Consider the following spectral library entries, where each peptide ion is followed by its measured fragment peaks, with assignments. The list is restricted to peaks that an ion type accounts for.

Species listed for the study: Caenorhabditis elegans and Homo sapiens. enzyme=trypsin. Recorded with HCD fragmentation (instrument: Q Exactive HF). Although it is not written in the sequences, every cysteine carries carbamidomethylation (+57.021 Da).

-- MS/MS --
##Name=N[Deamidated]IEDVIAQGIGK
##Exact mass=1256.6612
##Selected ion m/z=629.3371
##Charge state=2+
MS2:
101.071 3% [imm. Q]
102.055 6% [imm. E]
129.102 12% [y1-H2O]
130.086 5% [y1-NH3]
147.113 9% [y1]
186.123 3% [y2-H2O]
187.107 3% [y2-NH3]
201.123 100% [a2]
204.134 17% [y2]
215.102 2% [int DV]
227.066 4% [int ED-H2O]
229.117 30% [b2]
245.075 8% [int ED]
257.125 3% [int AQG]
317.217 5% [y3]
326.132 2% [int EDV-H2O]
344.144 5% [int EDV]
358.160 6% [b3]
370.208 4% [int IAQG]
374.240 14% [y4]
473.187 12% [b4]
485.275 7% [y5-NH3]
502.294 7% [y5]
572.258 3% [b5]
573.333 22% [y6]
686.417 17% [y7]
785.484 6% [y8]
900.509 7% [y9]
1029.557 8% [y10]
Probability: 99%